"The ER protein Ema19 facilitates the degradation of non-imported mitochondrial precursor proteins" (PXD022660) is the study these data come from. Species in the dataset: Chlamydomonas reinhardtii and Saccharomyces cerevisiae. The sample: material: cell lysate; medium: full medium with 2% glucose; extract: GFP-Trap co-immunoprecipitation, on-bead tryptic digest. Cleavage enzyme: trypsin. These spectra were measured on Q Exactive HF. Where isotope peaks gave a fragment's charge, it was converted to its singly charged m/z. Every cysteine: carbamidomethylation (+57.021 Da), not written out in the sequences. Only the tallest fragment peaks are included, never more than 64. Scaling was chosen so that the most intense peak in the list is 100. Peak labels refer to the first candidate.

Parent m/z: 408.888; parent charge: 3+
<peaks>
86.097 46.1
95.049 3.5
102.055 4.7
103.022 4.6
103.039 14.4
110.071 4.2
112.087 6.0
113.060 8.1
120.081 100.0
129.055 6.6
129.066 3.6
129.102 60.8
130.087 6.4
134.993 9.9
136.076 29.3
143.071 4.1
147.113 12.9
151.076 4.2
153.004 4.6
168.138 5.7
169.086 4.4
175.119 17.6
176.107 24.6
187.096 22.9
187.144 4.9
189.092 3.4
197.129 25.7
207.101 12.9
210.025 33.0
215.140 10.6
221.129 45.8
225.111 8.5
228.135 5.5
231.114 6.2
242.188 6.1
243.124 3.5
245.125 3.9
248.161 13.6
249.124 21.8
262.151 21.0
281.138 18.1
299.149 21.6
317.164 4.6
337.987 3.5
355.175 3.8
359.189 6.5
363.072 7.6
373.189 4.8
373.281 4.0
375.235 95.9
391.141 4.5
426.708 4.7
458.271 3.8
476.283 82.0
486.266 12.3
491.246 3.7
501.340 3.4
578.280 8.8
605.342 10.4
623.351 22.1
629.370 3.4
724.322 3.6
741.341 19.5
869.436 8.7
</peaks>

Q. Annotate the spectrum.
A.
y(1) +K	147.11
y(2) +T	248.16
y(4) +NE	491.25
y(5) +S	578.28
y(6) +Y	741.34
y(7) +K	869.44
y(1)-H2O	129.10
y(1)-NH3	130.09
y(3)-H2O	359.19
y(6)-NH3	724.32
y(7)-NH3^2+	426.71
b(5)-H2O	629.37
a(1)	102.06
a(2)	215.14
immonium L/I	86.10
immonium Y	136.08

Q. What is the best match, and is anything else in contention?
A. ELLKYSNETK (high)

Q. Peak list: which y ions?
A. y1, y2, y4, y5, y6 and y7.

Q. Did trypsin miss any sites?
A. 1 left uncut: after K4.